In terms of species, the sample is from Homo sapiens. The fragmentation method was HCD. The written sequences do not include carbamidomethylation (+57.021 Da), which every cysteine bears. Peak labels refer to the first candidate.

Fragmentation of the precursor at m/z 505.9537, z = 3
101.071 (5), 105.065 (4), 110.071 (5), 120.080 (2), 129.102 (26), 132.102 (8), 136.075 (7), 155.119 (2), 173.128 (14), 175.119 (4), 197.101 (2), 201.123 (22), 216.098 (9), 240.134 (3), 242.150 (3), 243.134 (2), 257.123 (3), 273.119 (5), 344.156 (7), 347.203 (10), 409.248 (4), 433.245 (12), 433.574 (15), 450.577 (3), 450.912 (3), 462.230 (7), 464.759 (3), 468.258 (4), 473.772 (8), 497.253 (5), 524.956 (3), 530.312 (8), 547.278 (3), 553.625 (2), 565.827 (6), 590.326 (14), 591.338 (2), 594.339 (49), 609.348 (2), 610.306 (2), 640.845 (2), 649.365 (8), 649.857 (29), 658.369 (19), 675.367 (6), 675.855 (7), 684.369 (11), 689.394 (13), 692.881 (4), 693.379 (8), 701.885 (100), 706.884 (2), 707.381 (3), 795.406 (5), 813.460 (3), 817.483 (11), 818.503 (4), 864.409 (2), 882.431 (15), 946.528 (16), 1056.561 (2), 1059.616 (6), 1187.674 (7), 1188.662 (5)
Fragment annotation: {"101.071": "immonium Q", "173.128": "a2", "175.119": "y1", "201.123": "b2", "216.098": "int(SQ)", "242.150": "int(GAI)", "243.134": "int(IE)", "257.123": "int(QGA)", "273.119": "int(SQG)", "344.156": "int(SQGA)", "347.203": "y3", "409.248": "y7²⁺", "462.230": "y4", "464.759": "y8-H2O²⁺", "468.258": "y13³⁺", "473.772": "y8²⁺", "530.312": "y9²⁺", "565.827": "y10²⁺", "590.326": "y5", "594.339": "y11²⁺", "649.365": "y12-H2O²⁺", "649.857": "y12-NH3²⁺", "658.369": "y12²⁺", "689.394": "y6", "692.881": "y13-H2O²⁺", "693.379": "y13-NH3²⁺", "701.885": "y13²⁺", "817.483": "y7", "946.528": "y8", "1059.616": "y9", "1187.674": "y11"}
Sequence: ISQGAIEKVKDATR 0.99
PTMs: none | Molecular formula: C64H114N20O22 | Explained intensity: 70% | From protein: Carbamoyl-phosphate synthase [ammonia], mitochondrial (CPS1, P31327) | Location: 1215-1228 | Protein's organism: Homo sapiens | Order not fixed by the main ion series: A12-T13